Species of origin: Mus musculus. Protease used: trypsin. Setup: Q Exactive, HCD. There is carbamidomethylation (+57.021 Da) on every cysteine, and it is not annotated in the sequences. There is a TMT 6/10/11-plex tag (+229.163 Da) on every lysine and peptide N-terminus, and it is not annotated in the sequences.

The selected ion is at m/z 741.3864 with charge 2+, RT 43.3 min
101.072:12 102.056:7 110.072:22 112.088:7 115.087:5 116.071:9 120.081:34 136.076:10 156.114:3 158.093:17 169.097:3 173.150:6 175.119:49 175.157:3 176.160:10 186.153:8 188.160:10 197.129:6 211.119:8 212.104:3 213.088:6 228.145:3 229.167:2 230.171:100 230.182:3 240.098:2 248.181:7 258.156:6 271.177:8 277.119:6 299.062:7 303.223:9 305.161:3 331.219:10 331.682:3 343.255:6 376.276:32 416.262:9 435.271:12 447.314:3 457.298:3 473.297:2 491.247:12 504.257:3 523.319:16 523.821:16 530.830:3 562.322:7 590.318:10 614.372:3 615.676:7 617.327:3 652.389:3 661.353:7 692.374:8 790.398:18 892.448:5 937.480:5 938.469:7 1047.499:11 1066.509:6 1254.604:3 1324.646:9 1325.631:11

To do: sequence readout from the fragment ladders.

With m/z 741.3864 and charge 2+, the precursor has a neutral mass of 1480.758 Da.

y series from the C-terminal end, starting value H2O + H+ (19.018):
y1 175.119: +156.101 = R
y3 416.262: +241.143 = possibly L/I + Q
y5 692.374: +276.112 = possibly E + F
y7 892.448: +200.074 = possibly A + E
From the final y ion to the full peptide (MH+): 589.32 = residues left unassigned

b ions: N-terminus first, starting mass one proton (1.007):
b1 331.219: +330.212 = T with the terminal +229.16
b2 491.247: +160.028 = C(+57.02)
b3 590.318: +99.071 = V
b4 661.353: +71.035 = A
b5 790.398: +129.045 = E
b7 1066.509: +276.111 = possibly E + F
End of the b ladder to MH+ - H2O: 397.25 = residues left unassigned

These singly charged ions give only part of the sequence: TCVAE<gap 276.111><gap 241.143>R.

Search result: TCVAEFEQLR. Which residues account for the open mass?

276.111 Da is FE, whose residues add up to 276.111.
241.143 Da is QL, whose residues add up to 241.143.
Whole peptide: calculated 1480.755 Da, measured 1480.758.

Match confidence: high
Annotated peaks:
- 175.119: y1
- 416.262: y3
- 692.374: y5
- 892.448: y7
- 331.219: b1
- 491.247: b2
- 590.318: b3
- 661.353: b4
- 790.398: b5
- 1066.509: b7
- 158.093: y1-NH3
- 271.177: y2-NH3
- 303.223: a1
- 562.322: a3
- 101.072: Imm-Q
- 102.056: Imm-E
- 112.088: Imm-R-NH3
- 120.081: Imm-F
- 230.171: cleaved tag